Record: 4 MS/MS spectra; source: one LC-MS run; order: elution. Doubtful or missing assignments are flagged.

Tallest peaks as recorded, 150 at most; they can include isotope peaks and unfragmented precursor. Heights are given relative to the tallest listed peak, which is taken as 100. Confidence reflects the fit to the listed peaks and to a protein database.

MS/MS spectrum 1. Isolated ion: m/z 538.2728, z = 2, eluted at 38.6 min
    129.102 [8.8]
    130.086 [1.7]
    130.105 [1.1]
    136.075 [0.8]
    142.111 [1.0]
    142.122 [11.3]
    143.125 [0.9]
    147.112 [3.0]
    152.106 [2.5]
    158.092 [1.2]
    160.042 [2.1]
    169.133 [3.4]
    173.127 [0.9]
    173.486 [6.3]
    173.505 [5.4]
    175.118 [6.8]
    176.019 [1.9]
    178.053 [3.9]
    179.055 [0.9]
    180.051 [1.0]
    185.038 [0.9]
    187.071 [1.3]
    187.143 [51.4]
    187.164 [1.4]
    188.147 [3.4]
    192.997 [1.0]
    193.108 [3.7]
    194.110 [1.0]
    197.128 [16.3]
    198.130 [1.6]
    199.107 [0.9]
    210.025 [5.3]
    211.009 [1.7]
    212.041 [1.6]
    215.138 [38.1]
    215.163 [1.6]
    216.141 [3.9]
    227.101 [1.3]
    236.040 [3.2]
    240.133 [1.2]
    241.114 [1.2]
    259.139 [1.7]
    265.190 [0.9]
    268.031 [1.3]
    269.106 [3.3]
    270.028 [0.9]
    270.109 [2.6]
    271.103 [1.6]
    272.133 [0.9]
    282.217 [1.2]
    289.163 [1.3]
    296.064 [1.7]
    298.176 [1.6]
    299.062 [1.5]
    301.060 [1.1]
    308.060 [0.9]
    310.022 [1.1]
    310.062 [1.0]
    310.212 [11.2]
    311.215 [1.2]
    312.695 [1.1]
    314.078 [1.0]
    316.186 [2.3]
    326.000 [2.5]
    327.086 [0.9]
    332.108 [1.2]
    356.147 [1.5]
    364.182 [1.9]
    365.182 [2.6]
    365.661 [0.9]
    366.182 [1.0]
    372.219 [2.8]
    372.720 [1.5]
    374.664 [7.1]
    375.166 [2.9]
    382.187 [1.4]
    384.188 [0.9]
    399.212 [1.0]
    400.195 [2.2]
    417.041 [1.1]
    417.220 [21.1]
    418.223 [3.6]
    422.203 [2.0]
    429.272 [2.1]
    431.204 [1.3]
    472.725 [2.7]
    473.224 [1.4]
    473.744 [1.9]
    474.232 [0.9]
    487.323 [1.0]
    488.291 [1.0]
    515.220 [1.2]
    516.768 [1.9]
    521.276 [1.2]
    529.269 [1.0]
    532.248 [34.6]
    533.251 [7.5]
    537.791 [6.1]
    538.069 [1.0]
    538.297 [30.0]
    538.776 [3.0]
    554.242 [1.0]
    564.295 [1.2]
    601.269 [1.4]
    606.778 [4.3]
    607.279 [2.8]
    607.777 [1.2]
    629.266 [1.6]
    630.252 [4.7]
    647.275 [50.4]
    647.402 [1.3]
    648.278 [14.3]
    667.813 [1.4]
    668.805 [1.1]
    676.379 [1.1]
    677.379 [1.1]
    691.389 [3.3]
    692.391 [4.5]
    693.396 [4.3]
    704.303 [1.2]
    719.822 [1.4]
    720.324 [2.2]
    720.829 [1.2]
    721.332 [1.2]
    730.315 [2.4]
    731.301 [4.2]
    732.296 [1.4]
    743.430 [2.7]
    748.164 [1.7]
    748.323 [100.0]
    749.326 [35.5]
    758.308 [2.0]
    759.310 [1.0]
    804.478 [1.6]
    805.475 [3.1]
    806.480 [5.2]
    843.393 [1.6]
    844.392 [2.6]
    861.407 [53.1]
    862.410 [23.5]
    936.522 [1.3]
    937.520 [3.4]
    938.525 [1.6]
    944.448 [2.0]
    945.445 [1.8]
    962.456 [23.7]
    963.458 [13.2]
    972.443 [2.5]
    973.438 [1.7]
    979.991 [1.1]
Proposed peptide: LTVEASDQGR
Estimated confidence: favoured, 80%
Not ruled out: something else [outside chance, 20%]
Neutral mass: 1074.531 Da
Fragment annotation: 175.118 is y1 +R; 861.407 is y8; 431.204 is y8 2+; 962.456 is y9 +T; 215.138 is b2 +LT; 844.392 is b8; 158.092 is y1-NH3; 843.393 is y8-H2O; 422.203 is y8-H2O 2+; 944.448 is y9-H2O; 472.725 is y9-H2O 2+; 197.128 is b2-H2O; 187.143 is a2; 529.269 is prec-H2O 2+; 188.147 is a2 isotope; 198.130 is b2-H2O isotope; 216.141 is b2 isotope; 473.224 is y9-H2O 2+ isotope; 862.410 is y8 isotope; 945.445 is y9-H2O isotope; 963.458 is y9 isotope

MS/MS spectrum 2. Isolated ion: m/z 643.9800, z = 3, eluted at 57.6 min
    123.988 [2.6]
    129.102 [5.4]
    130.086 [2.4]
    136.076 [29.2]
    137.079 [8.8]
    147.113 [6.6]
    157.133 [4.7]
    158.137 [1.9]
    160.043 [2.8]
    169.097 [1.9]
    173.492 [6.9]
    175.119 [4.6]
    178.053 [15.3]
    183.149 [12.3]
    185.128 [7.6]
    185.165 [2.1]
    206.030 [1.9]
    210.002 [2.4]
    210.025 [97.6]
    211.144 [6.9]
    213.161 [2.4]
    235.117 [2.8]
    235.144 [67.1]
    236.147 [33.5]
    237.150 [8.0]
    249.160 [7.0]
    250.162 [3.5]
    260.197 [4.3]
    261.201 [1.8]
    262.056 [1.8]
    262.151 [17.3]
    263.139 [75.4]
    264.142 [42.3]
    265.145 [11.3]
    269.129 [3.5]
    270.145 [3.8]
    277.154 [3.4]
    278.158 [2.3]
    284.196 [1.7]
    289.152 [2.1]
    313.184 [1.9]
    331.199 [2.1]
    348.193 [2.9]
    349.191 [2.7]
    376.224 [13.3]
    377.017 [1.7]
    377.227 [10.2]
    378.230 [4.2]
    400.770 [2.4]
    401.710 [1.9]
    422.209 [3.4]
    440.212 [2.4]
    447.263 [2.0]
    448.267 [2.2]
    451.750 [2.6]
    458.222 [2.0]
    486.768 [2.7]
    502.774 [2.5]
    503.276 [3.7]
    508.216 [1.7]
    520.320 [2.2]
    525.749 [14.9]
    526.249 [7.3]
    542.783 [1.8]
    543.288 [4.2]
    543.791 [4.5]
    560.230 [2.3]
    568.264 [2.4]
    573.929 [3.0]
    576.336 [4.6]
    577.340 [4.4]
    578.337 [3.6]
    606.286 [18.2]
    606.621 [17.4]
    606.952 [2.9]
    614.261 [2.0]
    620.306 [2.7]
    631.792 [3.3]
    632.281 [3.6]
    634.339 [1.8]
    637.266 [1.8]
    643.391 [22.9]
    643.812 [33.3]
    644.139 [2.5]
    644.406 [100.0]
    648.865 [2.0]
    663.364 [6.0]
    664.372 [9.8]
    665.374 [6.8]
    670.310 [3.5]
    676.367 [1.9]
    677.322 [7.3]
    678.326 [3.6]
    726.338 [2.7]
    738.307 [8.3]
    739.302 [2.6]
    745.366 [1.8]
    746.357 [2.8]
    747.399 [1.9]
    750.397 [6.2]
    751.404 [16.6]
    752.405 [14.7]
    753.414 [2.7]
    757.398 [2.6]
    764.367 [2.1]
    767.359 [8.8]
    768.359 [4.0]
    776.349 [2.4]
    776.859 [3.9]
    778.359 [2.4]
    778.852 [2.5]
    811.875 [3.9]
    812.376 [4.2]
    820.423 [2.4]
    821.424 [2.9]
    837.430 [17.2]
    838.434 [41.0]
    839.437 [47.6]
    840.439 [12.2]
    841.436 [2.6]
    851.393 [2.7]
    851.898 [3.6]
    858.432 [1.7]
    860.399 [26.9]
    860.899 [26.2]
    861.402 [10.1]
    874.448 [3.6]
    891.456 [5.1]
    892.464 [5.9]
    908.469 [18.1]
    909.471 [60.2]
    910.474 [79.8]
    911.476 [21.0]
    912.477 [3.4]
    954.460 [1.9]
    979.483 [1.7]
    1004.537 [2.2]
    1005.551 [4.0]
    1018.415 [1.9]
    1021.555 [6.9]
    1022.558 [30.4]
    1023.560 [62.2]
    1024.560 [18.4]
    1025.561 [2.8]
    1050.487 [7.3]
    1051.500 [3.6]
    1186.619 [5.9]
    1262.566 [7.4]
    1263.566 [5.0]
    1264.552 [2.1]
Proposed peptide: LPPATSTPDPSKTEMDSR
Estimated confidence: probable, 90%
Organism: Mus musculus
Neutral mass: 1928.918 Da
Stretches of unproven order: T5-T7, P8-D9, P10-K12, M15-D16
Fragment annotation: 175.119 is y1 +R; 262.151 is y2 +S; 508.216 is y4 +MD; 637.266 is y5 +E; 738.307 is y6 +T; 1050.487 is y9 +PSK; 525.749 is y9 2+; 1262.566 is y11 +PD; 631.792 is y11 2+; 776.349 is y14 2+ +TST; 811.875 is y15 2+ +A; 860.399 is y16 2+ +P; 573.929 is y16 3+; 606.286 is y17 3+ +P; 211.144 is b2 +LP; 851.393 is y16-H2O 2+; 747.399 is b8-H2O; 183.149 is a2; 526.249 is y9 2+ isotope; 606.621 is y17 3+ isotope; 606.952 is y17 3+ 2nd isotope; 812.376 is y15 2+ isotope; 851.898 is y16-H2O 2+ isotope; 860.899 is y16 2+ isotope; 861.402 is y16 2+ 2nd isotope; 1263.566 is y11 isotope

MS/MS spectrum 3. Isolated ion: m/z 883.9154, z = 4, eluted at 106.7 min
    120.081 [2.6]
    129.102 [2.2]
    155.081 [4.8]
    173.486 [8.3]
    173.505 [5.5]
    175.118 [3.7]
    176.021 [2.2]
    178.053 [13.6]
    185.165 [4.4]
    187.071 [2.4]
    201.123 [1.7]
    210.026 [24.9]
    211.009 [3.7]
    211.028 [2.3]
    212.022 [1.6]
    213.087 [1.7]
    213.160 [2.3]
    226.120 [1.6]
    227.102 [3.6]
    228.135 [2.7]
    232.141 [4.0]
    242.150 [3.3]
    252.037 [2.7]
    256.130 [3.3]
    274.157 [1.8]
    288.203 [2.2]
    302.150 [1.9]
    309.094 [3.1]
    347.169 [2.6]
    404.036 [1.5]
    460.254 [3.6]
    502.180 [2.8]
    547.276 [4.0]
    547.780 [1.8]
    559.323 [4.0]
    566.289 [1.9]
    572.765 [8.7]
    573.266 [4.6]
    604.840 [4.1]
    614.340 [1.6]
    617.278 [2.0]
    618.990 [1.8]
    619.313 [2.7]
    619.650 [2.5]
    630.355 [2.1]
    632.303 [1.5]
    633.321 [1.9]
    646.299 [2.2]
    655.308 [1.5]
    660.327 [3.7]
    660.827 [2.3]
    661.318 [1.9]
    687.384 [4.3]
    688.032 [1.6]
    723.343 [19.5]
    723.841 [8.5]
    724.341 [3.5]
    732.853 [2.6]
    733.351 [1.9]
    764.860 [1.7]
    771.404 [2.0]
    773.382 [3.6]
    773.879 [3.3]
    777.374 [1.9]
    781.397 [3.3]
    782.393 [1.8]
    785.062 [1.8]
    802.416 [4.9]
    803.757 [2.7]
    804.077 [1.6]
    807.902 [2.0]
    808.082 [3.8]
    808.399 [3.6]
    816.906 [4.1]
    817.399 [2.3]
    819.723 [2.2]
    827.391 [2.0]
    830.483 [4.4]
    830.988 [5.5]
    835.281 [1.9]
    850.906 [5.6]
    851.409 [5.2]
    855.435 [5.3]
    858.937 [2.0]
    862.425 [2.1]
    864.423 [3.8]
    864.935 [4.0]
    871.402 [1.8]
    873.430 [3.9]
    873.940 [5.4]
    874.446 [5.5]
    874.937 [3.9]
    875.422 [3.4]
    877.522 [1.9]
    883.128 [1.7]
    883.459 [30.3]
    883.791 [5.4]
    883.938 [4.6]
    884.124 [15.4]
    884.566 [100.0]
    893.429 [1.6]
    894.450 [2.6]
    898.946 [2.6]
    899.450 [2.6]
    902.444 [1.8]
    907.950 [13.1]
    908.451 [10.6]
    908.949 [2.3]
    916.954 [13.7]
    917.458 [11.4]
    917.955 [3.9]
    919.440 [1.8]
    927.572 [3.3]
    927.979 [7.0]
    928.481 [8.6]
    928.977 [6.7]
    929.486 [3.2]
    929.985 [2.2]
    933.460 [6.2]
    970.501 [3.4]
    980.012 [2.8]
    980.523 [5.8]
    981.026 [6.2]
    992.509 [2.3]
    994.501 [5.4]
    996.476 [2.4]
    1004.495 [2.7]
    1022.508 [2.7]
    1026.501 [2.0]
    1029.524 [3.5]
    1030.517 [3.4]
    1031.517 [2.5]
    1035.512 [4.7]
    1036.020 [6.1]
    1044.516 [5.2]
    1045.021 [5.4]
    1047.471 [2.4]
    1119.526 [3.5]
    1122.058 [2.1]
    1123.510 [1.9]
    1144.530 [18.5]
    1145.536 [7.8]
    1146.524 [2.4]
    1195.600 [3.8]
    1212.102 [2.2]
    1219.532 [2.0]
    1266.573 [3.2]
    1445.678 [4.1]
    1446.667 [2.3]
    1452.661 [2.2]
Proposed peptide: RPASGADSLHTPEPESLSPGTPGFPEQEEDELR
Estimated confidence: probable, 90%
Organism: Mus musculus
Neutral mass: 3531.632 Da
Stretches of unproven order: R1-L9, P12-E13, P14-E15, P19-T21, P22-G23, E26-E28, E29-E31
Fragment annotation: 175.118 is y1 +R; 288.203 is y2 +L; 661.318 is y5 +EDE; 1047.471 is y8 +EQE; 1144.530 is y9 +P; 572.765 is y9 2+; 646.299 is y10 2+ +F; 1445.678 is y12 +PG; 723.343 is y12 2+; 850.906 is y15 2+ +PGT; 893.429 is y24 3+; 855.435 is b9; 992.509 is b10 +H; 547.276 is b11 2+ +T; 660.327 is b13 2+ +PE; 773.382 is b15 2+ +PE; 816.906 is b16 2+ +S; 873.430 is b17 2+ +L; 916.954 is b18 2+ +S; 1044.516 is b21 2+ +PGT; 764.860 is b15-NH3 2+; 807.902 is b16-H2O 2+; 864.423 is b17-H2O 2+; 864.935 is b17-NH3 2+; 907.950 is b18-H2O 2+; 1035.512 is b21-H2O 2+; 256.130 is internal PAS; 502.180 is internal QEED; 120.081 is imm F; 547.780 is b11 2+ isotope; 573.266 is y9 2+ isotope; 660.827 is b13 2+ isotope; 723.841 is y12 2+ isotope; 724.341 is y12 2+ 2nd isotope; 773.879 is b15 2+ isotope; 808.399 is b16-H2O 2+ isotope; 851.409 is y15 2+ isotope; 908.451 is b18-H2O 2+ isotope; 908.949 is b18-H2O 2+ 2nd isotope; 917.458 is b18 2+ isotope; 917.955 is b18 2+ 2nd isotope; 1036.020 is b21-H2O 2+ isotope; 1045.021 is b21 2+ isotope; 1145.536 is y9 isotope

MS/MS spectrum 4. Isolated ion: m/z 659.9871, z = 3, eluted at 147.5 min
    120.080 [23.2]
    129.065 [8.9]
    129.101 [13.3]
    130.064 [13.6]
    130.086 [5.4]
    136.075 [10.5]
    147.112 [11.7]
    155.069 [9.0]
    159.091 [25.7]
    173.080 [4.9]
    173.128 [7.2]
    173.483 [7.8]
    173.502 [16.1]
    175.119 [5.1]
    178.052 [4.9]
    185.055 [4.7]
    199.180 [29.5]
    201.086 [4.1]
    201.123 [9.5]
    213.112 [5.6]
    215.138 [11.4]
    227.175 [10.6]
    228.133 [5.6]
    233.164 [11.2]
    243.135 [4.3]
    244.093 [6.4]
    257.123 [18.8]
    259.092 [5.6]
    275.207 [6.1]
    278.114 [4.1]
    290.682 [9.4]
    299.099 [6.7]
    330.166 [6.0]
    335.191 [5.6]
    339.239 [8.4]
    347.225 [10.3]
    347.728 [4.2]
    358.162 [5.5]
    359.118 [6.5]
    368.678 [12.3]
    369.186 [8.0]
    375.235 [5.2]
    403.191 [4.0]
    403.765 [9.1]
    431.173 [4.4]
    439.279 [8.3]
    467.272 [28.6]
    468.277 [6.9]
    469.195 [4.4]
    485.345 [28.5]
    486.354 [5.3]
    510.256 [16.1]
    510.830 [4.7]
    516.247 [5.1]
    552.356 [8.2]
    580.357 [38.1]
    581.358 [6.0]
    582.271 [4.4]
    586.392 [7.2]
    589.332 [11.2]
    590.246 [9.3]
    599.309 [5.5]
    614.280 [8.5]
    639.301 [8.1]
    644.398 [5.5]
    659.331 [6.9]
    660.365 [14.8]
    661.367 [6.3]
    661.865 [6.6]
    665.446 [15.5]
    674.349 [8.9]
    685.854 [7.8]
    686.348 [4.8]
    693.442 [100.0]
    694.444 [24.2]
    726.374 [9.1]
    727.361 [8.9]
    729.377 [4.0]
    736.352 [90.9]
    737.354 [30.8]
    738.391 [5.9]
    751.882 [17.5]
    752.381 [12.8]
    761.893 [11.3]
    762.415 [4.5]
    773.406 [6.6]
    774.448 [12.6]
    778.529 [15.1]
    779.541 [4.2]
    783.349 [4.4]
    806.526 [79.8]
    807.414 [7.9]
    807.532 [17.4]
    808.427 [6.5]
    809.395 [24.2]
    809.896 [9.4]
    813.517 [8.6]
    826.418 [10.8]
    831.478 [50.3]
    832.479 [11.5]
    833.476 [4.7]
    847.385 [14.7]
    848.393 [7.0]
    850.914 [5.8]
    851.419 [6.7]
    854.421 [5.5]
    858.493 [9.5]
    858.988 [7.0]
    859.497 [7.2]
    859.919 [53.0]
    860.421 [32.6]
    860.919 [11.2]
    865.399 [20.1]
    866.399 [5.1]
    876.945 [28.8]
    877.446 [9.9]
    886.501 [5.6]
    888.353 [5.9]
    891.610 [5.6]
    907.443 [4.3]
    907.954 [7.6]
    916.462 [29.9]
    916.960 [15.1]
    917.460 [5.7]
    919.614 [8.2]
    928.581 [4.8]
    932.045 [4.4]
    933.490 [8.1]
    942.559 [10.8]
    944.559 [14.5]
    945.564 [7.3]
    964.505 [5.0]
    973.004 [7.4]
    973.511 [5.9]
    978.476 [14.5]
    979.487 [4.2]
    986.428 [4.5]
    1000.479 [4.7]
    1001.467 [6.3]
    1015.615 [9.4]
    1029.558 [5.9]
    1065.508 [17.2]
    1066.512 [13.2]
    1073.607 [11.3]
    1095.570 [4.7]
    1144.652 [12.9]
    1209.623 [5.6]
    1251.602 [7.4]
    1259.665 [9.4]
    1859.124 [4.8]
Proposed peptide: GAQVEEIWSLEPESFEK
Estimated confidence: secure, 99%
Organism: Mus musculus
Neutral mass: 1976.939 Da
Stretches of unproven order: G1-A2, V4-E6, S14-E16
Fragment annotation: 147.112 is y1 +K; 510.256 is y4 +SFE; 639.301 is y5 +E; 736.352 is y6 +P; 368.678 is y6 2+; 865.399 is y7 +E; 978.476 is y8 +L; 1065.508 is y9 +S; 1251.602 is y10 +W; 129.065 is b2 +GA; 257.123 is b3 +Q; 614.280 is b6 +VEE; 727.361 is b7 +I; 1000.479 is b9 +WS; 129.101 is y1-H2O; 130.086 is y1-NH3; 847.385 is y7-H2O; 330.166 is internal SLE; 358.162 is internal VEE; 516.247 is internal EIWS; 590.246 is internal PESFE; 120.080 is imm F; 159.091 is imm W; 737.354 is y6 isotope; 848.393 is y7-H2O isotope; 866.399 is y7 isotope; 979.487 is y8 isotope; 1066.512 is y9 isotope
Further peaks fit a co-eluting peptide: RPNVLLLLTDDQDAELGGMTPLKK, 4+, precursor 660.11. Ions: 275.207 is y2; 467.272 is b4; 485.345 is y4; 580.357 is b5; 586.392 is y5; 693.442 is b6; 774.448 is y7; 806.526 is b7; 831.478 is y8; 919.614 is b8; 944.559 is y9; 1073.607 is y10; 1259.665 is y12

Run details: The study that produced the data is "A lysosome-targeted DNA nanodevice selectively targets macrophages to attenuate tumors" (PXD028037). Taxonomy: Mus musculus. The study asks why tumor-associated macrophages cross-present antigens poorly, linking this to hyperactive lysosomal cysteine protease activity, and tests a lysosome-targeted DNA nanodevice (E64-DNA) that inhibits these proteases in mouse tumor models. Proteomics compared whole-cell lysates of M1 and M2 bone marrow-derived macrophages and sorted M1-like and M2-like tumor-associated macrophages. The proteins had been digested by trypsin. Tandem mass spectra were obtained on Orbitrap Fusion Lumos by means of HCD fragmentation.